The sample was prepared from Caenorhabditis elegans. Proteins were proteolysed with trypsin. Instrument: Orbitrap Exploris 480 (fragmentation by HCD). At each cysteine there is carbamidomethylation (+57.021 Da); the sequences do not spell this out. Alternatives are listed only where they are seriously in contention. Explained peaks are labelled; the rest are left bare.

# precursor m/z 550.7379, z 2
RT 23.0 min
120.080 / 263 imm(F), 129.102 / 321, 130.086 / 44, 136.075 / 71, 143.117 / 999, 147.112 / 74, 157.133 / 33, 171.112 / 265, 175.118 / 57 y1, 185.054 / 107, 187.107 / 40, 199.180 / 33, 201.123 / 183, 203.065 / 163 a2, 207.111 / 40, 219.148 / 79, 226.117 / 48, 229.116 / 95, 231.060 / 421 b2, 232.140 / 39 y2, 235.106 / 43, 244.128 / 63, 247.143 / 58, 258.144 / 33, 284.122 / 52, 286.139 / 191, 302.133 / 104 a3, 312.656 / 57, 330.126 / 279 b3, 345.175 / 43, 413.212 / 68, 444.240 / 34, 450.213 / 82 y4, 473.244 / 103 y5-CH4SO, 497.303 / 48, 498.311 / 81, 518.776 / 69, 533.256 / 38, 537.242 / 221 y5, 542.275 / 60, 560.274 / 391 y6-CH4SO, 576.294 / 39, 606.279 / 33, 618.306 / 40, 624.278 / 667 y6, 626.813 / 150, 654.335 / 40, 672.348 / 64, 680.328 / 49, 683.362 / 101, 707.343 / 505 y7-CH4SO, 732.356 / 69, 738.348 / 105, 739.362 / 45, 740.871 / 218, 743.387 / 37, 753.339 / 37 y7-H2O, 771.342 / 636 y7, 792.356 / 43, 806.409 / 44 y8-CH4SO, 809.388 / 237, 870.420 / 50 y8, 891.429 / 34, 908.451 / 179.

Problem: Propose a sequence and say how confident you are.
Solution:
- DDVFSSAM(ox)GR, 99%

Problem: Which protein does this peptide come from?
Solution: Zygote defective protein 9 (zyg-9, G5EEM5), residues 935 to 944.

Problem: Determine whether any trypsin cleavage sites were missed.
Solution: None.

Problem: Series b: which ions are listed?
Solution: b2 and b3.

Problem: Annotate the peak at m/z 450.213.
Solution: What appears at m/z 450.213 is y4, namely the last 4 residues (AMGR), charge 1+.